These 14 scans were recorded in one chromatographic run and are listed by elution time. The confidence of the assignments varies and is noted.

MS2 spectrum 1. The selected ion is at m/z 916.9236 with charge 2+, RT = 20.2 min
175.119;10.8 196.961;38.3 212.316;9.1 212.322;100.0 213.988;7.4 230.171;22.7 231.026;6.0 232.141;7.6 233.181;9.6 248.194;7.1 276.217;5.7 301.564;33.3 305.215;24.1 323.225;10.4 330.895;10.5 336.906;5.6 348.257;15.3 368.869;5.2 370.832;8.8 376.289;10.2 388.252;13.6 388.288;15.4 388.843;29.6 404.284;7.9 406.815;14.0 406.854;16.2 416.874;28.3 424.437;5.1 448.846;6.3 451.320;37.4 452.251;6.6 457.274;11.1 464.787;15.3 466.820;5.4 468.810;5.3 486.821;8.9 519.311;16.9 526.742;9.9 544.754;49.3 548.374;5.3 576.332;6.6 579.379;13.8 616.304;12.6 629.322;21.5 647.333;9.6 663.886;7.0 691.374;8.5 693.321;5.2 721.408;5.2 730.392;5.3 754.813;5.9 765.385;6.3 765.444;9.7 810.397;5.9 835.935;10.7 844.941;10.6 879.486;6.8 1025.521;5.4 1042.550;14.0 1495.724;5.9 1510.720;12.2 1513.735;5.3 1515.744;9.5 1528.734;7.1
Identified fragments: y1 +K[TMTpro] (451.320); y2 +Q (579.379); y4 +GE (765.444); y5 +N (879.486); y6 +Y (1042.550); b1 +[TMTpro]-M[Oxidation] (452.251); y6-NH3 (1025.521); b4-H3PO4 (693.321); cleaved tag (305.215)
Peptide call: [TMTpro]-M[Oxidation]S[Phospho]GDYNGEQK[TMTpro], probability 0.90
Share of listed intensity explained: 14% | Cleavages seen: 6 of 9 | Protein match: Inactive phospholipase C-like protein 1 (Plcl1, Q3USB7) | Observed mass: 1831.833 Da

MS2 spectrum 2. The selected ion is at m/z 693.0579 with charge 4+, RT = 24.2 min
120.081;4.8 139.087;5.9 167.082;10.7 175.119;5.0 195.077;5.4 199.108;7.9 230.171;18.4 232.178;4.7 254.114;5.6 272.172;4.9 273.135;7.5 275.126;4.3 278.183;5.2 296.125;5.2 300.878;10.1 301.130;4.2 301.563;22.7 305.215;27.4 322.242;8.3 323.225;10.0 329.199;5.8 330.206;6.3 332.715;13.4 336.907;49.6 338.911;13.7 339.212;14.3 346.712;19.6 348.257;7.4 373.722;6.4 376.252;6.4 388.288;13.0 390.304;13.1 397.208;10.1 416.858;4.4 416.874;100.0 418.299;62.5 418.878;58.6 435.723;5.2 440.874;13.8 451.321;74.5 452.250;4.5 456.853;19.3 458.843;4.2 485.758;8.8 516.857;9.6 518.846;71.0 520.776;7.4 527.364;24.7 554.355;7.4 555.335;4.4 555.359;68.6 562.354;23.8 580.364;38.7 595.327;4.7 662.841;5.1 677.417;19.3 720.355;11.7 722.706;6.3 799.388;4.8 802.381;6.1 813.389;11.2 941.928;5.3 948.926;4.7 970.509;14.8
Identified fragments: y1 +K[TMTpro] (451.321); y2 +E (580.364); y3 +P (677.417); y3^2 (339.212); b1 +[TMTpro]-L (418.299); b2 +H (555.359); b2^2 (278.183); b3^2 +H (346.712); b5 +YD (970.509); b5^2 (485.758); y2-H2O (562.354); y3-H2O^2 (330.206); y4-H3PO4^2 (373.722); b8-H3PO4^2 (662.841); b9-H3PO4^2 (720.355); b11-H3PO4^2 (813.389); a1 (390.304); a2 (527.364); int HY-CO (273.135); int HH (275.126); int HY (301.130); cleaved tag (305.215)
Peptide call: [TMTpro]-LHHYDERS[Phospho]DGESDS[Phospho]PEK[TMTpro], probability 0.95
Share of listed intensity explained: 44% | Cleavages seen: 7 of 16 | Protein match: Amyloid-beta A4 precursor protein-binding family A member 1 (Apba1, B2RUJ5) | Observed mass: 2768.202 Da

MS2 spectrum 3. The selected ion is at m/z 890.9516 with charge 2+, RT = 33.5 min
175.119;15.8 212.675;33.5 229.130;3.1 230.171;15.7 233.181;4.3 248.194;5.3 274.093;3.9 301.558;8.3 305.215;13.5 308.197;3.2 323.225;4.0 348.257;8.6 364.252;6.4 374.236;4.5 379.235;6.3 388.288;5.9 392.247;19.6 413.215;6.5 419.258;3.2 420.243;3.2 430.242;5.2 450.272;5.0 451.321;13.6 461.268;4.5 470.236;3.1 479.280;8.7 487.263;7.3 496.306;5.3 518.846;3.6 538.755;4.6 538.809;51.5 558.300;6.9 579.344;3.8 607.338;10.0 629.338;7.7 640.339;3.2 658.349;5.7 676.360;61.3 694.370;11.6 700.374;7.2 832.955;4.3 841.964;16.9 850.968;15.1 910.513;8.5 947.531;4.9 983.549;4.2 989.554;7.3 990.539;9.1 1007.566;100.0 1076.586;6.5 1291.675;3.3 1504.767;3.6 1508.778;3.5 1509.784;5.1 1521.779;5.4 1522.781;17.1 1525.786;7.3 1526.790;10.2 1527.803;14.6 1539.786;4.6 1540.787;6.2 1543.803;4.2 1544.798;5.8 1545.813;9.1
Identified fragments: y1 +R (175.119); y4 +PSA (430.242); y5 +G (487.263); y6 +A (558.300); y7 +A (629.338); y8 +A (700.374); y10 +PL (910.513); y11 +P (1007.566); b1 +[TMTpro]-S (392.247); b2 +S (479.280); b3 +Q (607.338); y2-NH3 (229.130); y4-NH3 (413.215); y5-NH3 (470.236); y11-H2O (989.554); y11-NH3 (990.539); y12-H3PO4 (1076.586); y14-H3PO4 (1291.675); b2-H2O (461.268); b4-H3PO4 (676.360); b7-H3PO4 (983.549); a1 (364.252); a3 (579.344); parent-H3PO4^2 (841.964); int PPL (308.197); int PPLA (379.235); int PPLAA (450.272); cleaved tag (305.215)
Peptide call: [TMTpro]-SSQS[Phospho]PPLAAAGPSAR, probability 0.99
Share of listed intensity explained: 53% | Cleavages seen: 11 of 14 | Protein match: E3 ubiquitin-protein ligase TTC3 (Ttc3, O88196) | Observed mass: 1779.889 Da

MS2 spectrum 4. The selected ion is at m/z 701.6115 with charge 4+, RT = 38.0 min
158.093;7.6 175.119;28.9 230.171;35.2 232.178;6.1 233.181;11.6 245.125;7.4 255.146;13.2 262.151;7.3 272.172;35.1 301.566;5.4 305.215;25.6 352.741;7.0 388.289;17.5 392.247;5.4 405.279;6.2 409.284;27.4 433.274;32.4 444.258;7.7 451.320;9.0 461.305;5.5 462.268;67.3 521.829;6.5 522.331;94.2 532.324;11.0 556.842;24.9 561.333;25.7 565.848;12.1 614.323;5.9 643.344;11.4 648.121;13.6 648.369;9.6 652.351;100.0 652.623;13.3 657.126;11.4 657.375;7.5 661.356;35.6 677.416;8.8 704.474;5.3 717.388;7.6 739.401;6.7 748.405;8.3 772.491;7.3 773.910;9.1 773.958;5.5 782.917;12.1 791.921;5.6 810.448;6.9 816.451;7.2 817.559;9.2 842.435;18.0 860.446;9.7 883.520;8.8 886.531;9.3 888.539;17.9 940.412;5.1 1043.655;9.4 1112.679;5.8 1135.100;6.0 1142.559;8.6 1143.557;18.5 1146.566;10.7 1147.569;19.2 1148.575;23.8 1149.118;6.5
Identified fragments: y1 +R (175.119); y2 +P (272.172); y3 +K[TMTpro] (704.474); y3^2 (352.741); y4 +L (817.559); y4^2 (409.284); y6 +PE (1043.655); y6^2 (522.331); b1 +[TMTpro]-Q (433.274); b2 +Q (561.333); b3 +S (648.369); y1-NH3 (158.093); y2-NH3 (255.146); y7-H3PO4 (1112.679); y7-H3PO4^2 (556.842); b4-H3PO4 (717.388); b9-H3PO4^2 (748.405); a1 (405.279); int PELK[TMTpro] (772.491); cleaved tag (305.215)
Peptide call: [TMTpro]-QQSS[Phospho]SSK[TMTpro]GDS[Phospho]PELK[TMTpro]PR, probability 0.45 / [TMTpro]-QQSSS[Phospho]SK[TMTpro]GDS[Phospho]PELK[TMTpro]PR, probability 0.20 / [TMTpro]-QQSSSS[Phospho]K[TMTpro]GDS[Phospho]PELK[TMTpro]PR, probability 0.20 / [TMTpro]-QQS[Phospho]SSSK[TMTpro]GDS[Phospho]PELK[TMTpro]PR, probability 0.05
Protein match: Disabled homolog 2-interacting protein (Dab2ip, Q3UHC7) | Observed mass: 2802.417 Da

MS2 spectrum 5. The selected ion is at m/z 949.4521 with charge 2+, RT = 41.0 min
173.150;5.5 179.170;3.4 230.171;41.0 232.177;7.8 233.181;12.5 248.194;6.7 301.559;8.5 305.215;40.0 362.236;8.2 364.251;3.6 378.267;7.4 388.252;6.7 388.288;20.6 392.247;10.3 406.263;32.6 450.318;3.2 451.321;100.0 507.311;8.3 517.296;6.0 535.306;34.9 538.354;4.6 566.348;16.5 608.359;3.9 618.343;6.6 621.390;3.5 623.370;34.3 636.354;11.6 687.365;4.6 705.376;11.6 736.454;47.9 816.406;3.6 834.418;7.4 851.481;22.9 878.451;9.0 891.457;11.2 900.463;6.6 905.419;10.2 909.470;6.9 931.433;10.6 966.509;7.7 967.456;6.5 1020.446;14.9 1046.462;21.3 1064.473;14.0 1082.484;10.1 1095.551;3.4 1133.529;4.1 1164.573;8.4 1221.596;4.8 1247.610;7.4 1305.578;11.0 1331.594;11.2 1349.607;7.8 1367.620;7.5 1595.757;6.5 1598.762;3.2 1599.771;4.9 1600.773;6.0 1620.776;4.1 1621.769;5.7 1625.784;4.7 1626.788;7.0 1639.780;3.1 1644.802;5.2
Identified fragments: y1 +K[TMTpro] (451.321); y2 +D (566.348); y3 +G (623.370); y4 +L (736.454); y5 +D (851.481); y6 +D (966.509); y7 +E (1095.551); b1 +[TMTpro]-T (406.263); b2 +E (535.306); b3 +T (636.354); y8-H3PO4 (1164.573); b2-H2O (517.296); b3-H2O (618.343); b4-H3PO4 (705.376); b5-H3PO4 (834.418); b7-H3PO4 (1064.473); b10-H3PO4 (1349.607); a1 (378.267); a2 (507.311); a3 (608.359); parent-H3PO4^2 (900.463); cleaved tag (305.215)
Peptide call: [TMTpro]-TETS[Phospho]EDDLGDK[TMTpro], probability 0.98
Share of listed intensity explained: 56% | Cleavages seen: 10 of 10 | Protein match: Receptor expression-enhancing protein 2 (Reep2, Q8VCD6) | Observed mass: 1896.890 Da

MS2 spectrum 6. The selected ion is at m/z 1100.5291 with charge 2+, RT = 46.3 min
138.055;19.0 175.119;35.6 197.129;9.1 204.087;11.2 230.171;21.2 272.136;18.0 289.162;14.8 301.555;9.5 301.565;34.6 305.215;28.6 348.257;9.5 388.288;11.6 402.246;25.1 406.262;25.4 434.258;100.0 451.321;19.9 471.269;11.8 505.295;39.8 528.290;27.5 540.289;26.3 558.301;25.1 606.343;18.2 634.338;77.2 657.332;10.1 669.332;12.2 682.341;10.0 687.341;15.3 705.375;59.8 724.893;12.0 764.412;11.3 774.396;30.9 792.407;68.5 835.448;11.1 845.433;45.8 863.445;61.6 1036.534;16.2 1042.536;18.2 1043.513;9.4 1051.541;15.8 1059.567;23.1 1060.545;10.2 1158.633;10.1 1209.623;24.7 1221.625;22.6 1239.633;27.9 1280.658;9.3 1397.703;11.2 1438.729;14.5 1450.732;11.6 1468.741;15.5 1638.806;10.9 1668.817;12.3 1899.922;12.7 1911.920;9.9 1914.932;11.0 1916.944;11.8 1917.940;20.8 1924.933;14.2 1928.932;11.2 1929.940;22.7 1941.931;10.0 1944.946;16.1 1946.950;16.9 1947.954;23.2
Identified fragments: y1 +R (175.119); y2 +N (289.162); y3 +I (402.246); b1 +[TMTpro]-E (434.258); b2 +A (505.295); b3 +E (634.338); b4 +A (705.375); b5 +S (792.407); b6 +A (863.445); b8 +PV (1059.567); b9 +V (1158.633); y2-NH3 (272.136); y4-H3PO4 (471.269); y5-H3PO4 (558.301); y6-H3PO4 (687.341); y9-H3PO4 (1043.513); y11-H3PO4 (1239.633); y14-H3PO4 (1468.741); y16-H3PO4 (1668.817); b5-H2O (774.396); b6-H2O (845.433); a1 (406.262); a3 (606.343); a5 (764.412); a6 (835.448); parent-H3PO4^2 (1051.541); int PV (197.129); int PVVQEE (682.341); cleaved tag (305.215)
Peptide call: [TMTpro]-EAEASAPVVQEESS[Phospho]INR, probability 0.95 / [TMTpro]-EAEASAPVVQEES[Phospho]SINR, probability 0.05
Share of listed intensity explained: 61% | Cleavages seen: 11 of 16 | Protein match: PHD finger protein 24 (Phf24, Q80TL4) | Observed mass: 2199.044 Da

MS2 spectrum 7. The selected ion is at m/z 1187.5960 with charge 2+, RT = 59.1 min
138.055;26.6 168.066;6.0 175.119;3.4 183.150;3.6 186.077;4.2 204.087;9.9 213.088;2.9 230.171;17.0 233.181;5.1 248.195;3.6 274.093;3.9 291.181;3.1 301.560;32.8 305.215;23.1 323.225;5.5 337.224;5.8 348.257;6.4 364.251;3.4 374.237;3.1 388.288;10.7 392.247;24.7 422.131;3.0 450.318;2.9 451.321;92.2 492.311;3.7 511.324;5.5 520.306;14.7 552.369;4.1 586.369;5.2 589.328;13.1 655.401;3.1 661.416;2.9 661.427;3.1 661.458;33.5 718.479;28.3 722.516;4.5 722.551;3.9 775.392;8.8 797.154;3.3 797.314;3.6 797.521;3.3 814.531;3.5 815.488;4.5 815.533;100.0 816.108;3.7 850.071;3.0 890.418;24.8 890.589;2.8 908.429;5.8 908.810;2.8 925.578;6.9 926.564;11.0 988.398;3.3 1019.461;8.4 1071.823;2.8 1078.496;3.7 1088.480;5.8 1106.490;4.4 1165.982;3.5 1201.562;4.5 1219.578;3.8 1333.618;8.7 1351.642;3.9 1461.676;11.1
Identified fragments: y1 +K[TMTpro] (451.321); y3 +PI (661.458); y4 +G (718.479); y5 +P (815.533); b1 +[TMTpro]-S (392.247); b2 +Q (520.306); b6 (988.398); y6-NH3 (926.564); b3-H3PO4 (589.328); b5-H3PO4 (775.392); b6-H3PO4 (890.418); b7-H3PO4 (1019.461); b8-H3PO4 (1106.490); b9-H3PO4 (1219.578); b10-H3PO4 (1333.618); b11-H3PO4 (1461.676); a1 (364.251); a2 (492.311); cleaved tag (305.215)
Peptide call: [TMTpro]-SQS[Phospho]GEDESLNQPGPIK[TMTpro], probability 0.98
Share of listed intensity explained: 62% | Cleavages seen: 7 of 15 | Protein match: Peroxisomal ATPase PEX1 (Pex1, Q5BL07) | Observed mass: 2373.177 Da

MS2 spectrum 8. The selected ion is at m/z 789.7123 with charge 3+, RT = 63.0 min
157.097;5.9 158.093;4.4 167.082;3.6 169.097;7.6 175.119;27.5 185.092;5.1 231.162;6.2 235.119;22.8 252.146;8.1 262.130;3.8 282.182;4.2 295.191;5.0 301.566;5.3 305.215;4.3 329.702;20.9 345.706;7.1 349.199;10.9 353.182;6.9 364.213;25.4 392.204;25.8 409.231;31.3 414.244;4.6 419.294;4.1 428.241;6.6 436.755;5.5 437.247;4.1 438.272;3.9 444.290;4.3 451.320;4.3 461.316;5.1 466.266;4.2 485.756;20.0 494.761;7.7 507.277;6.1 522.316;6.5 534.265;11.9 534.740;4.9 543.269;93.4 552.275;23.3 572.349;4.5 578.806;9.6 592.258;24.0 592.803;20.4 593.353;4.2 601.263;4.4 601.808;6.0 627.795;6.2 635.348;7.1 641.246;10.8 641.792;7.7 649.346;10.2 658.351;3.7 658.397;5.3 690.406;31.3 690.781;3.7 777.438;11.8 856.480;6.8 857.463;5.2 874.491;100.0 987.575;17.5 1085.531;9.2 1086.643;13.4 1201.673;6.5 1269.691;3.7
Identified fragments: y1 +R (175.119); y3 +PH (409.231); y4 +L (522.316); y5 +A (593.353); y6 +P (690.406); y6^2 (345.706); y7 +S (777.438); y8 +P (874.491); y9 +L (987.575); y10 +V (1086.643); y11 +D (1201.673); b1 +[TMTpro]-R (461.316); b1^2 (231.162); b2^2 +Q (295.191); b7^2 (641.246); b8^2 +V (690.781); y1-NH3 (158.093); y3-NH3 (392.204); y8-H2O (856.480); y8-NH3 (857.463); b2-NH3 (572.349); b3-H3PO4 (658.397); b3-H3PO4^2 (329.702); b6-H3PO4^2 (534.740); b7-H3PO4^2 (592.258); b8-H3PO4^2 (641.792); int PS-CO (157.097); int PS-H2O (167.082); int PA (169.097); int PS (185.092); int PH (235.119); int PAL (282.182); int PSPA (353.182); int PSPAL (466.266); cleaved tag (305.215)
Peptide call: [TMTpro]-RQS[Phospho]S[Phospho]QDDVLPSPALPHR, probability 0.99
Share of listed intensity explained: 58% | Cleavages seen: 12 of 16 | Protein match: Voltage-dependent L-type calcium channel subunit alpha-1D (Cacna1d, Q99246) | Observed mass: 2366.115 Da

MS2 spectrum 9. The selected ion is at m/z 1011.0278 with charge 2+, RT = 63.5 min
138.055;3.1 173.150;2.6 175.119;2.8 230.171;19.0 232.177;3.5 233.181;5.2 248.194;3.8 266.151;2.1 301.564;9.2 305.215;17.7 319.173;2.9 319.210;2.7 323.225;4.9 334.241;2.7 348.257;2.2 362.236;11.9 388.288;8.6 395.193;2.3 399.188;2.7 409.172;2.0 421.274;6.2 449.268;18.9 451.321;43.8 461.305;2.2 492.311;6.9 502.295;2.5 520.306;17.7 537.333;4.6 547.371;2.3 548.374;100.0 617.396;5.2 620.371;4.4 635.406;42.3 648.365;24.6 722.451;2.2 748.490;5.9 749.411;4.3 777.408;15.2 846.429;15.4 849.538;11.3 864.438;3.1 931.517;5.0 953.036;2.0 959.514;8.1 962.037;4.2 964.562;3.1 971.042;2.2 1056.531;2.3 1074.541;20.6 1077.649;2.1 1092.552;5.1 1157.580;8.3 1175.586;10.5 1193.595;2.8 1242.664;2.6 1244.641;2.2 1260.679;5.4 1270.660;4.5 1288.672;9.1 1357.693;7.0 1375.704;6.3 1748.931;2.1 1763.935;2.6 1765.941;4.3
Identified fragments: y1 +K[TMTpro] (451.321); y2 +P (548.374); y3 +S (635.406); y4 +I (748.490); y5 +T (849.538); y6 +D (964.562); y7 +L (1077.649); y8 +S[Phospho] (1244.641); b1 +[TMTpro]-G (362.236); b2 +S (449.268); b3 +A (520.306); b4 +Q (648.365); b5 +E (777.408); y3-H2O (617.396); b3-H2O (502.295); b6-H3PO4 (846.429); b7-H3PO4 (959.514); b8-H3PO4 (1074.541); b9-H3PO4 (1175.586); b10-H3PO4 (1288.672); b11-H3PO4 (1375.704); a1 (334.241); a2 (421.274); a3 (492.311); a4 (620.371); a5 (749.411); parent-H3PO4^2 (962.037); cleaved tag (305.215)
Peptide call: [TMTpro]-GSAQES[Phospho]LDTISPK[TMTpro], probability 0.99
Share of listed intensity explained: 74% | Cleavages seen: 12 of 12 | Protein match: Microtubule-associated protein 2 (Map2, P20357) | Observed mass: 2020.041 Da

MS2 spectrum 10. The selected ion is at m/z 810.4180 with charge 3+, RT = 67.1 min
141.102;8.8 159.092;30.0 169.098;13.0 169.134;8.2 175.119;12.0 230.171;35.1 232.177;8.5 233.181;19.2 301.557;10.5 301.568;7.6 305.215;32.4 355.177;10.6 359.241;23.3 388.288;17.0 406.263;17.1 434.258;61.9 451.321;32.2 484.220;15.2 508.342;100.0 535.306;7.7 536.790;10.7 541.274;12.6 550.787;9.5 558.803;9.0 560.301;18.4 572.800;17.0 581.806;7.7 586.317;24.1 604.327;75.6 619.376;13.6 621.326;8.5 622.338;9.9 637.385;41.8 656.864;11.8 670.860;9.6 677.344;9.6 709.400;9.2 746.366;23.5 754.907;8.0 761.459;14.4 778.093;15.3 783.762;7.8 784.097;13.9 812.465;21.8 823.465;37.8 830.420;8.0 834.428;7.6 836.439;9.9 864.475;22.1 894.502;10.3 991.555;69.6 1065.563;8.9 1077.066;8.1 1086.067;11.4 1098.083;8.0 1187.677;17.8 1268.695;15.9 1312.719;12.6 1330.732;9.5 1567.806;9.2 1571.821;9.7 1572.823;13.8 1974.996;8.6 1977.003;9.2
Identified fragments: y1 +K[TMTpro] (451.321); y2 +G (508.342); y3 +E (637.385); y4 +W (823.465); y5 +A (894.502); y6 +P (991.555); y8 +PV (1187.677); y13^2 (864.475); b1 +[TMTpro]-E (434.258); b2 +T (535.306); y3-H2O (619.376); b3-H3PO4 (604.327); b8-H3PO4^2 (572.800); b9-H3PO4^2 (621.326); b10-H3PO4^2 (670.860); b12-H3PO4^2 (754.907); a1 (406.263); int PA-CO (141.102); int PA (169.098); int PAW (355.177); int PAWE (484.220); int PTRGE (541.274); Imm-W (159.092); cleaved tag (305.215)
Peptide call: [TMTpro]-ETS[Phospho]PTRGEPVPAWEGK[TMTpro], probability 0.90 / [TMTpro]-ETSPT[Phospho]RGEPVPAWEGK[TMTpro], probability 0.10
Share of listed intensity explained: 57% | Cleavages seen: 10 of 15 | Protein match: Microtubule-associated protein 1A (Map1a, Q9QYR6) | Observed mass: 2428.232 Da

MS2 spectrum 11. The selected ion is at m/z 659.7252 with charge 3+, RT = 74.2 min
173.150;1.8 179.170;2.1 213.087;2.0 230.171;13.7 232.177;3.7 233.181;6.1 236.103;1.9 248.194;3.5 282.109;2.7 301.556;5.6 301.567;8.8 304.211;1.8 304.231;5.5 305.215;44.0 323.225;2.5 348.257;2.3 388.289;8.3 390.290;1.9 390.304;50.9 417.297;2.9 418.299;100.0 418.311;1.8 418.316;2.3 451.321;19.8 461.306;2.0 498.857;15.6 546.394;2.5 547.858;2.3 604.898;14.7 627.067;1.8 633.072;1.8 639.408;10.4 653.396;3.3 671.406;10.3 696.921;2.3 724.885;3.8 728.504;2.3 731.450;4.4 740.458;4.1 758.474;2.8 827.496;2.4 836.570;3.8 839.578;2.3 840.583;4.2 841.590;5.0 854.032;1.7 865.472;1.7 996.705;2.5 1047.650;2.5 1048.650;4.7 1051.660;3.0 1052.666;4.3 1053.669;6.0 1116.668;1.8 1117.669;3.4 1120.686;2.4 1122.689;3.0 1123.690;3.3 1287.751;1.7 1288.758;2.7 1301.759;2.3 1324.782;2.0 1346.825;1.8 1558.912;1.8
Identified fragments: y1 +K[TMTpro] (451.321); y3 +LK[TMTpro] (996.705); y3^2 (498.857); y5^2 +PD (604.898); b1 +[TMTpro]-I (418.299); y4-NH3^2 (547.858); y6-H3PO4^2 (639.408); y8-H3PO4^2 (731.450); b4-H3PO4 (671.406); a1 (390.304); parent-H3PO4^3 (627.067); int PD (213.087); int LK[TMTpro] (546.394); int PDLK[TMTpro] (758.474); cleaved tag (305.215)
Peptide call: [TMTpro]-IPSS[Phospho]PDLK[TMTpro]K[TMTpro], probability 0.98
Share of listed intensity explained: 63% | Cleavages seen: 4 of 8 | Protein match: Potassium voltage-gated channel subfamily A member 2 (Kcna2, P63141) | Observed mass: 1976.154 Da

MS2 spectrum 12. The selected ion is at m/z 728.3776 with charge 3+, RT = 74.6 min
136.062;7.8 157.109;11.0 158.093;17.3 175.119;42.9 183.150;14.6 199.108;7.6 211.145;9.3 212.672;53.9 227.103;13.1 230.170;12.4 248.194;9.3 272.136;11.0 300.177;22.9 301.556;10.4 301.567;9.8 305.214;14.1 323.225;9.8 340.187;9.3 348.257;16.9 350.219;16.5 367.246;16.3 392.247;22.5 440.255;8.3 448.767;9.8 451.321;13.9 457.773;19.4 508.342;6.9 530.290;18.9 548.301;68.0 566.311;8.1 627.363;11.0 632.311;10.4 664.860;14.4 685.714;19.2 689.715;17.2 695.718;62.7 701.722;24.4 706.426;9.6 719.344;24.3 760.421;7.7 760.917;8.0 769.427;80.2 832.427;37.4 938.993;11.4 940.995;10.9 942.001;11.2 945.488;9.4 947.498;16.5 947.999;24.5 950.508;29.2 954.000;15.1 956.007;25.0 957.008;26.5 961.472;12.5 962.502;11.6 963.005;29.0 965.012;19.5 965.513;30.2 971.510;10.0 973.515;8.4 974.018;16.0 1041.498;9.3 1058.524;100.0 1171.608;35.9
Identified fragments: y1 +R (175.119); y6 (632.311); y7 +S (719.344); y8 +I (832.427); y9 +E (961.472); y10 +P (1058.524); y11 +L (1171.608); y14^2 +PIR (769.427); b1 +[TMTpro]-S (392.247); y1-H2O (157.109); y1-NH3 (158.093); y2-NH3 (272.136); y10-NH3 (1041.498); y14-H2O^2 (760.421); y14-NH3^2 (760.917); b3-H3PO4 (548.301); b6-H3PO4^2 (457.773); b9-H3PO4^2 (627.363); parent-H3PO4^3 (695.718); int PI-CO (183.150); int PE-CO (199.108); int PI (211.145); int PE (227.103); int LPE (340.187); int PIR (367.246); int PIRLPE (706.426); cleaved tag (305.214)
Peptide call: [TMTpro]-SSS[Phospho]PIRLPEISGGQTNR, probability 0.90 / [TMTpro]-SS[Phospho]SPIRLPEISGGQTNR, probability 0.05
Share of listed intensity explained: 53% | Cleavages seen: 9 of 16 | Protein match: 1-phosphatidylinositol 3-phosphate 5-kinase (Pikfyve, Q9Z1T6) | Observed mass: 2182.111 Da

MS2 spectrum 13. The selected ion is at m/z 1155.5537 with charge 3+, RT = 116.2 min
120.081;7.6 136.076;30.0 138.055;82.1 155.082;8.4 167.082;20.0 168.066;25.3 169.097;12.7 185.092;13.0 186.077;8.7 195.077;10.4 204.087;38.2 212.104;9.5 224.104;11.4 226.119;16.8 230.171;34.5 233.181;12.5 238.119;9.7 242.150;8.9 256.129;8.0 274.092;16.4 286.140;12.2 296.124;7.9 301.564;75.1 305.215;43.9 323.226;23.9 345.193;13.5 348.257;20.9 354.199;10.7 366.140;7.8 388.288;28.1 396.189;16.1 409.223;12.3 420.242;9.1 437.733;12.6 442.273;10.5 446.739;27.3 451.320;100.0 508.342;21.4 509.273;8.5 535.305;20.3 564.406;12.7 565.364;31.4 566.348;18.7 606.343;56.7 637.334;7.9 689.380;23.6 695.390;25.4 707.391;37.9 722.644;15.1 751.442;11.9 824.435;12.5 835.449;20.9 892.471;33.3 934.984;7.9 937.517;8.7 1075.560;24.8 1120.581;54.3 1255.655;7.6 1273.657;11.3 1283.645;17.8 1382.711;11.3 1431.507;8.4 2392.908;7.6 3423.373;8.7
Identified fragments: y1 +K[TMTpro] (451.320); y2 +D (566.348); y3 +E (695.390); y4 +E (824.435); y5 +L (937.517); b2 +[TMTpro]-TE (535.305); b3 +A (606.343); b4 +T (707.391); b5 +Q (835.449); b6 +G (892.471); b8 +LD (1120.581); b9 +Y (1283.645); b10 +V (1382.711); b4-H2O (689.380); a9 (1255.655); int PSA-H2O (238.119); int PSA (256.129); int GLD (286.140); Imm-Y (136.076); cleaved tag (305.215)
Peptide call: [TMTpro]-TEATQGLDYVPSAGTIS[Phospho]PTSS[Phospho]LEEDK[TMTpro], probability 0.20 / [TMTpro]-TEATQGLDYVPS[Phospho]AGTIS[Phospho]PTSSLEEDK[TMTpro], probability 0.15 / [TMTpro]-TEATQGLDYVPSAGTIS[Phospho]PTS[Phospho]SLEEDK[TMTpro], probability 0.15 / [TMTpro]-TEATQGLDYVPSAGTIS[Phospho]PT[Phospho]SSLEEDK[TMTpro], probability 0.10
Observed mass: 3463.639 Da

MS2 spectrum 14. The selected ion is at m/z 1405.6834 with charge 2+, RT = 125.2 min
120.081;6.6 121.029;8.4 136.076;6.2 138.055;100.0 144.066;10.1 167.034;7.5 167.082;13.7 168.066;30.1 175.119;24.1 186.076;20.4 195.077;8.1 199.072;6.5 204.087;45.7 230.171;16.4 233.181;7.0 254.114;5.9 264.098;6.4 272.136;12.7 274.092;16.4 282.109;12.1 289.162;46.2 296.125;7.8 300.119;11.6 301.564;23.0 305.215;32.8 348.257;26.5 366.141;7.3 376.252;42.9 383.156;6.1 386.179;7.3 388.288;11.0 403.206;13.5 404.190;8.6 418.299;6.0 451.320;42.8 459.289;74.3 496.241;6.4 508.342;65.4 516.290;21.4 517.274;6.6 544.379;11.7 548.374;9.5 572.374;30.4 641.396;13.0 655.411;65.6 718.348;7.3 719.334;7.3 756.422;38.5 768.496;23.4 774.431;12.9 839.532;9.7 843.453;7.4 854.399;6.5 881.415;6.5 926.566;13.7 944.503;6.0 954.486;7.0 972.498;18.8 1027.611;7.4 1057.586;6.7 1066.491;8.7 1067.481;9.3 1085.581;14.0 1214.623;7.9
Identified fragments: y1 +K[TMTpro] (451.320); y2 +G (508.342); y3 +F (655.411); y4 +I (768.496); y5 +A (839.532); y6 +S (926.566); y7 +T (1027.611); b1 +[TMTpro]-A (376.252); b2-H3PO4 (459.289); b3-H3PO4 (572.374); b5-H3PO4 (774.431); b5-H2O (854.399); a1 (348.257); Imm-F (120.081); cleaved tag (305.215)
Peptide call: [TMTpro]-AT[Phospho]LSDS[Phospho]EIETNSATSAIFGK[TMTpro], probability 0.30 / [TMTpro]-AT[Phospho]LSDSEIETNS[Phospho]ATSAIFGK[TMTpro], probability 0.30 / [TMTpro]-AT[Phospho]LSDSEIET[Phospho]NSATSAIFGK[TMTpro], probability 0.25
Protein match: MAP kinase-activating death domain protein (Madd, Q80U28) | Observed mass: 2809.352 Da

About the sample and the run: The sample under study is from Mus musculus. Peptides were produced with trypsin as the protease. The fragmentation method was HCD, and the measurements were made on Q Exactive HF.